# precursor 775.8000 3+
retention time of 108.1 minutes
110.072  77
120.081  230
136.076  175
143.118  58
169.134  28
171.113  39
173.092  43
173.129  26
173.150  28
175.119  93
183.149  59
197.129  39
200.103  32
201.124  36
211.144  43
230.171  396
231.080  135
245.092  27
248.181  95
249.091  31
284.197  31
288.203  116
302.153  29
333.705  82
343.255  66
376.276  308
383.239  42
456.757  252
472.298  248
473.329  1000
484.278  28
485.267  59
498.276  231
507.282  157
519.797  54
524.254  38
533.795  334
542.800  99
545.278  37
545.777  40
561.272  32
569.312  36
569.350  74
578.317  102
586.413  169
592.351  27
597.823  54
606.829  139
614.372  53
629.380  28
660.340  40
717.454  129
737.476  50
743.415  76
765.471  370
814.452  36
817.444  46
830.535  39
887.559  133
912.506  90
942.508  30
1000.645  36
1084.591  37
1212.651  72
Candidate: [+229.1629]-LEPPVM[+15.9949]TAAGLLGLMLPK[+229.1629] - almost certain, 99%
Modifications: a TMT 6/10/11-plex tag on the N-terminus, oxidation on M6 and a TMT 6/10/11-plex tag on K18
Formula: C101[13C]8H187N21[15N]2O27S2
Mass error: +7.1 ppm
Explained intensity: 55%
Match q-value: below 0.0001
Taxon: Synechococcus elongatus
Measured neutral mass: 2324.378 Da
Assignments: y2 (473.329), whole tag (230.171), b5 (765.471), y1 (376.276), b2 (472.298), y3 (586.413), internal M[+15.9949]T-H2O (231.080), y6 (887.559), y4 (717.454), b6 (912.506), b3 (569.350), b10 (1212.651), b1 (343.255), internal LP-CO (183.149), internal GL-CO (143.118), a5 (737.476), internal TA (173.092), internal LP (211.144), y5 (830.535), internal PV (197.129), internal GL (171.113), b8 (1084.591), y7 (1000.645), internal AAG (200.103), internal M[+15.9949]T (249.091), internal GLL (284.197), internal GLM (302.153), internal PV-CO (169.134)

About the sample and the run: In terms of species, the sample is from Synechococcus elongatus PCC 7942 = FACHB-805. Conditions of this sample: strain: PCC 7942; method: TMT labelling, nanoLC-MS/MS Q Exactive HF-X, HCD DDA; mixed conditions: uninduced, 2 h induced, 4 h induced degron system (3 replicates each). Digestion: trypsin.